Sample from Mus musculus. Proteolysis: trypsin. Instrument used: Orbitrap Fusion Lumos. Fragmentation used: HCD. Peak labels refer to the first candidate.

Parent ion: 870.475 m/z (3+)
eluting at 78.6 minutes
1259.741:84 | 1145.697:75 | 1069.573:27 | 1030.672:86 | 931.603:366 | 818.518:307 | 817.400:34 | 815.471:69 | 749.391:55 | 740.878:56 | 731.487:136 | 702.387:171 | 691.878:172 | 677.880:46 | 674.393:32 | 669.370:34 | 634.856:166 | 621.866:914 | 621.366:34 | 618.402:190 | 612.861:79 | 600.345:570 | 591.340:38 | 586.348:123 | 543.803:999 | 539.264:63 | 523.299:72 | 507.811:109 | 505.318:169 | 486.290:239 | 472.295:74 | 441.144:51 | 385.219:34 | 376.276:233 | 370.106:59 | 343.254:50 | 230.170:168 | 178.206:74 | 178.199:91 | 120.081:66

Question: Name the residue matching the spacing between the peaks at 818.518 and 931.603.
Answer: It works out to 113.085, which fits leucine or isoleucine (L/I) (residue mass 113.084).

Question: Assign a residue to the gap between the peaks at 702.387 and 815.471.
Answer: Delta = 113.084; match: leucine or isoleucine (L/I) (residue mass 113.084).

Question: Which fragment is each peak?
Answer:
mz,ion
376.276,y1 +K[TMT6plex]
505.318,y2 +E
618.402,y3 +L
731.487,y4 +L
818.518,y5 +S
931.603,y6 +L
1030.672,y7 +V
1145.697,y8 +D
1259.741,y9 +N
1069.573,y16(2+)
343.254,b1 +[TMT6plex]-I
472.295,b2 +E
702.387,b4 +TE
815.471,b5 +L
486.290,b6(2+) +R
543.803,b7(2+) +D
600.345,b8(2+) +I
621.366,y9-18(2+)
621.866,y9-17(2+)
591.340,b8-18(2+)
674.393,a4
385.219,internal LRD
230.170,cleaved tag

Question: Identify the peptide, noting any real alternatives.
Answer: {"[TMT6plex]-IETELRDIC[Trioxidation]NDVLSLLEK[TMT6plex]": "90%"}

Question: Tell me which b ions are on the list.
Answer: b1, b2, b4, b5, b6, b7 and b8.

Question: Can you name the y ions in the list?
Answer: y1, y2, y3, y4, y5, y6, y7, y8, y9 and y16.

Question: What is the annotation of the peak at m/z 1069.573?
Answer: m/z 1069.573 represents y16(2+), namely the last 16 residues (TELRDICNDVLSLLEK), charge 2+.

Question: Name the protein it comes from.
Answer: 14-3-3 protein zeta/delta (Ywhaz, P63101), residues 86 to 103.